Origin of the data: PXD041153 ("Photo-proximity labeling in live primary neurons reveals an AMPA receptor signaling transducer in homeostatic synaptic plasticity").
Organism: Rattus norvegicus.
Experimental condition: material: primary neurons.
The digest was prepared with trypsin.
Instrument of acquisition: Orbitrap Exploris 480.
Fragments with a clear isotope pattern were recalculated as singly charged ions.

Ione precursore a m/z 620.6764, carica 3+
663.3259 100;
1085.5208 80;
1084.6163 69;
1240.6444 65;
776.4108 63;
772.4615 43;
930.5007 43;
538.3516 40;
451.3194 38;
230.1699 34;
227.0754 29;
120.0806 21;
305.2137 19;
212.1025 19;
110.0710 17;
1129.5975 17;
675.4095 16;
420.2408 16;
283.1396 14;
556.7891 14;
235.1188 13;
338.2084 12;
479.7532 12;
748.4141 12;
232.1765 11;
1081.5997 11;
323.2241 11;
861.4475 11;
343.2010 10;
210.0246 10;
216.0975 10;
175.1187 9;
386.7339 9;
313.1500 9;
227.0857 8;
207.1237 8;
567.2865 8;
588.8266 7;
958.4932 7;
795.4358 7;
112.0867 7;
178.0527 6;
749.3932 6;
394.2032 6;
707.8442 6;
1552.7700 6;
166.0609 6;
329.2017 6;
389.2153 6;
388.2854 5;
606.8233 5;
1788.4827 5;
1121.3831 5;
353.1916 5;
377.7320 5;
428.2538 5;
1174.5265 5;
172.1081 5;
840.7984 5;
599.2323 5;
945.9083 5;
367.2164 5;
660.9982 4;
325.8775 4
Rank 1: [TMTpro]-DQDLPNTPHSK[TMTpro], confident
Modifications: a TMTpro tag on the N-terminus and a TMTpro tag on K11 | Theoretical neutral mass: 1859.0034 Da | Precursor error: +2.1 ppm | Intensity explained: 43%
Assigned peaks: 110.0710 (imm. H) | 207.1237 (int(PH-CO)) | 212.1025 (int(PN)) | 216.0975 (int(NT)) | 235.1188 (int(PH)) | 305.2137 (intact tag) | 313.1500 (int(PNT)) | 329.2017 (y3-H2O 2+) | 338.2084 (y3 2+) | 377.7320 (y4-H2O 2+) | 386.7339 (y4 2+) | 420.2408 (b1) | 428.2538 (y5-H2O 2+) | 451.3194 (y1) | 538.3516 (y2) | 663.3259 (b3) | 675.4095 (y3) | 748.4141 (a4) | 772.4615 (y4) | 776.4108 (b4)